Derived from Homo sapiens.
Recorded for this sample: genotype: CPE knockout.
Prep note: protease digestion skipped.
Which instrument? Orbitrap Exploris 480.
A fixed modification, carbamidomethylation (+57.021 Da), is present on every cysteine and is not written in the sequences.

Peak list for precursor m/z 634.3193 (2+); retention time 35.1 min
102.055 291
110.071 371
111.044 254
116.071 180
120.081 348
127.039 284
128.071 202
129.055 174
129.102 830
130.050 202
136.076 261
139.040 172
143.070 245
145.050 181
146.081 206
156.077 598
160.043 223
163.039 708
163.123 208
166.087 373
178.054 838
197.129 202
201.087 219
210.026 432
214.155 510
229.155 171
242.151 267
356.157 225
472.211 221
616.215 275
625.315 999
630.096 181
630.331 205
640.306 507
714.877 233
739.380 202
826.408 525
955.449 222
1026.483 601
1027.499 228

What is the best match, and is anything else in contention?
QLAESVANVAEH, confident

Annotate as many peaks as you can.
156.077 = y1; 356.157 = y3; 640.306 = y6; 739.380 = y7; 826.408 = y8; 955.449 = y9; 1026.483 = y10; 242.151 = b2; 214.155 = a2; 625.315 = prec-H2O++; 102.055 = imm. E; 110.071 = imm. H

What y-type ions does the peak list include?
y1, y3, y6, y7, y8, y9 and y10.

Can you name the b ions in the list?
b2.

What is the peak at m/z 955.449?
The peak at m/z 955.449 is assigned to y9, which represents the last 9 residues (ESVANVAEH), charge 1+.

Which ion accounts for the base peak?
m/z 625.315 is assigned as prec-H2O++, that is, the whole peptide after loss of water.